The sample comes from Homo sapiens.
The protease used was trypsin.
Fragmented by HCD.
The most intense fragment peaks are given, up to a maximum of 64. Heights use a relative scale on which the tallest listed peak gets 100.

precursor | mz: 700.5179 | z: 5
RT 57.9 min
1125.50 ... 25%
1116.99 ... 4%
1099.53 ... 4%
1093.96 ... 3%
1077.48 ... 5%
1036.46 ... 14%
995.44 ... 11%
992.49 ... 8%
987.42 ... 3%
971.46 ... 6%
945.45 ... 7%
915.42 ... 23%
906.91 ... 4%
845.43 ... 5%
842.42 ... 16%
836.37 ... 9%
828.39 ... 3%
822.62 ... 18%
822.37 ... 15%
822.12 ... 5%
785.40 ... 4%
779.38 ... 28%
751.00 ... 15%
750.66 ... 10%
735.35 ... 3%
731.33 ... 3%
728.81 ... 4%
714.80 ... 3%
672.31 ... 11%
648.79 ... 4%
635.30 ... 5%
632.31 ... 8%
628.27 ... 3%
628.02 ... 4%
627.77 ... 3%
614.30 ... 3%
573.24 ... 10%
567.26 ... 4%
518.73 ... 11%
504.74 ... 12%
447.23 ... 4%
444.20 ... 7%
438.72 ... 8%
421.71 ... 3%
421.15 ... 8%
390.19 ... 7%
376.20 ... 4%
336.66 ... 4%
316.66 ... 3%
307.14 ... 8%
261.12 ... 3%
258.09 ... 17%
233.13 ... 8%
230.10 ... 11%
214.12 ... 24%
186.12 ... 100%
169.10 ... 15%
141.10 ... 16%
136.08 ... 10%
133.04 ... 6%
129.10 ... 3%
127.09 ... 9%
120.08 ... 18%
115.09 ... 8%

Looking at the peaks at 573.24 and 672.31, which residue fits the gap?
The gap comes to 99.07. The residue that fits is valine (V), residue mass 99.07.

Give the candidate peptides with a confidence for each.
NVPNRYTFPC[+57.0215]PYC[+57.0215]PEKNFDQEGLVEHC[+57.0215]K (very strong)

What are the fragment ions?
- 120.08: imm. F
- 129.10: y1-H2O
- 133.04: imm. C(cam)
- 136.08: imm. Y
- 186.12: a2
- 214.12: b2
- 230.10: internal PC[+57.0215]-CO
- 233.13: internal PY-CO
- 258.09: internal PC[+57.0215]
- 261.12: internal PY
- 307.14: y2
- 336.66: y5++
- 421.15: internal C[+57.0215]PY
- 421.71: y7++
- 444.20: y3
- 573.24: y4
- 632.31: internal PNRYT
- 672.31: y5
- 731.33: internal PEKNFD
- 750.66: y18+++
- 751.00: y18+++ M+1
- 779.38: internal PNRYTF
- 785.40: y6
- 828.39: b7-NH3
- 836.37: y20+++
- 842.42: y7
- 845.43: b7
- 906.91: y15-NH3++
- 915.42: y15++
- 971.46: y8
- 992.49: b8
- 995.44: y16++
- 1099.53: y9
- 1116.99: y18-NH3++
- 1125.50: y18++

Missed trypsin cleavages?
Yes; the enzyme missed 2, after R5 and K16.